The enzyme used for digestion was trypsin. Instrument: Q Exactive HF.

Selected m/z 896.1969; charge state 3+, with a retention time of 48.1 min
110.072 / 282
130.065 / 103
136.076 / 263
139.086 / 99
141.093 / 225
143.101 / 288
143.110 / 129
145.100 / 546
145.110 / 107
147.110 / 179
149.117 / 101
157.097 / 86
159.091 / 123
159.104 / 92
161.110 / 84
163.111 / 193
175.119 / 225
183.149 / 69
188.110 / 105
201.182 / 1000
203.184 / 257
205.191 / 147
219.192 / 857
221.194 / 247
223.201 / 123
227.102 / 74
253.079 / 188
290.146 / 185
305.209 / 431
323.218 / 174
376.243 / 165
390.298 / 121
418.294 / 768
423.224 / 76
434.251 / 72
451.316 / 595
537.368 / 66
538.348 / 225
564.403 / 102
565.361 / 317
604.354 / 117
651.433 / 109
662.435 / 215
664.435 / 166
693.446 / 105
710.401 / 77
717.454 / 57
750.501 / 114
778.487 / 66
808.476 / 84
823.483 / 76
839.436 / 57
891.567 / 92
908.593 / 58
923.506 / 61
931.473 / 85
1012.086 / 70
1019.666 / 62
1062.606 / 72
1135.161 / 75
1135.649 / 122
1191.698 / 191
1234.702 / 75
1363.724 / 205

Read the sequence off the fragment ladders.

The precursor has m/z 896.1969 and charge 3+, which gives a neutral mass of 2685.569 Da.

y-ion series, C-terminus onward, starting at 19.018 (water plus a proton):
y1 451.316: +432.298 = K(+304.21)
y2 564.403: +113.087 = L/I
y3 693.446: +129.043 = E
y4 808.476: +115.030 = D
y5 923.506: +115.030 = D
y? 1363.724: +440.218 = an unread stretch
From the last y ion to the intact peptide (MH+): 1322.85 = an unread stretch

From the N-terminus, the b series, with one proton (1.007) as its origin:
b1 418.294: +417.287 = L/I with the terminal +304.21
b2 565.361: +147.067 = F
b3 664.435: +99.074 = V
b? 778.487: +114.052 = a gap consistent with N, or G + G
b? 891.567: +113.080 = L/I

The complement of y 1363.724 lies 432.29 from b 891.567: K(+304.21)

That gives [+304.2054]-LFV<114.052>LK[+304.2054]<440.218>DDELK[+304.2054]; these steps do not settle the rest. I and L are not distinguished.

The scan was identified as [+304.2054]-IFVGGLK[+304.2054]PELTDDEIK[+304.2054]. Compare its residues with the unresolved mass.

114.052 = GG (calculated 114.043)
440.218 = PELT (calculated 440.227)
Whole peptide: calculated 2685.572 Da, measured 2685.569.

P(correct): 0.99
Fragment ions:
390.30 a1
418.29 b1
451.32 y1
537.37 a2
564.40 y2
565.36 b2
662.44 b7++
664.44 b3
693.45 y3
778.49 b5
808.48 y4
891.57 b6
923.51 y5
1012.09 y13++
1135.16 y15++
1363.72 y9